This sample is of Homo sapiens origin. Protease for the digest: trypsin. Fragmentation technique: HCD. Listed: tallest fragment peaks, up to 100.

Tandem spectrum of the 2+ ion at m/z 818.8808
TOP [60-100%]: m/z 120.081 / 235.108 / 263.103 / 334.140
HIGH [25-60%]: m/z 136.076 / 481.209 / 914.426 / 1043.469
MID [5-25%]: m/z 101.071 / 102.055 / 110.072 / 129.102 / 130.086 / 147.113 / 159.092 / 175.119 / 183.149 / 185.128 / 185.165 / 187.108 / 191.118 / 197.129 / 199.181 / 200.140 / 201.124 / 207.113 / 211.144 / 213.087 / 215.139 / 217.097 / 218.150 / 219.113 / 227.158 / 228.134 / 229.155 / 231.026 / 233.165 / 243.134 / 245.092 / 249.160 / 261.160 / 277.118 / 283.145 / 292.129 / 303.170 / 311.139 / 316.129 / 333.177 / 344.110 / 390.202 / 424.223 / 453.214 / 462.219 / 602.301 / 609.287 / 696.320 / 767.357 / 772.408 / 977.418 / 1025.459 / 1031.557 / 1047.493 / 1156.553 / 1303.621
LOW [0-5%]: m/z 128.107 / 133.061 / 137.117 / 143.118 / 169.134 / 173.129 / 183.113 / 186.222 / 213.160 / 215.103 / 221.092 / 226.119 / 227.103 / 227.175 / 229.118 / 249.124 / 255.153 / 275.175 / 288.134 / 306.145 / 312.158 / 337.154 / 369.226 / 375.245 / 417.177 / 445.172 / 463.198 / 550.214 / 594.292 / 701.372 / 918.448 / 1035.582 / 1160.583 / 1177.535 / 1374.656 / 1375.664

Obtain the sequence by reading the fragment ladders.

The precursor is at m/z 818.8808, its charge is 2+, and its neutral mass is 1635.747 Da.

The y series is read from the C-terminus and starts from water plus a proton (19.018):
y1 147.113: +128.095 = K
y2 218.150: +71.037 = A
y3 333.177: +115.027 = D
y4 462.219: +129.042 = E
y5 609.287: +147.068 = F
y6 696.320: +87.033 = S
y7 767.357: +71.037 = A
y8 914.426: +147.069 = F
y9 1043.469: +129.043 = E
y10 1156.553: +113.084 = L/I
y11 1303.621: +147.068 = F
y12 1374.656: +71.035 = A
MH+ - last y ion: 262.10 = possibly D + F, or M + M (order not shown)

b ions, from the N-terminus, starting at a proton (1.007):
b2 263.103: +262.096 = possibly D + F, or M + M (order not shown)
b3 334.140: +71.037 = A
b4 481.209: +147.069 = F
b5 594.292: +113.083 = L/I

The steps fix <gap 262.096>AFLEFASFEDAK, where a mass stands for residues that they leave open. Read L as L or I.

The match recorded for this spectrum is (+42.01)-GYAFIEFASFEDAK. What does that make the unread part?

The gap of 262.096 is (+42.01)-GY, calculated 262.095.
The whole peptide comes to 1635.746 Da, against 1635.747 measured.

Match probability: 99%
Marked peaks:
147.113 y1
218.150 y2
333.177 y3
462.219 y4
609.287 y5
696.320 y6
767.357 y7
914.426 y8
1043.469 y9
1156.553 y10
1303.621 y11
1374.656 y12
263.103 b2
334.140 b3
481.209 b4
594.292 b5
129.102 y1-H2O
130.086 y1-NH3
200.140 y2-H2O
201.124 y2-NH3
1025.459 y9-H2O
245.092 b2-H2O
316.129 b3-H2O
463.198 b4-H2O
235.108 a2
306.145 a3
453.214 a4
191.118 internal AF-CO
215.139 internal IE-CO
219.113 internal AF
233.165 internal FI-CO
243.134 internal IE
249.124 internal EF-CO
261.160 internal FI
277.118 internal EF
390.202 internal FIE
102.055 Imm-E
120.081 Imm-F
136.076 Imm-Y
1375.664 y12 iso1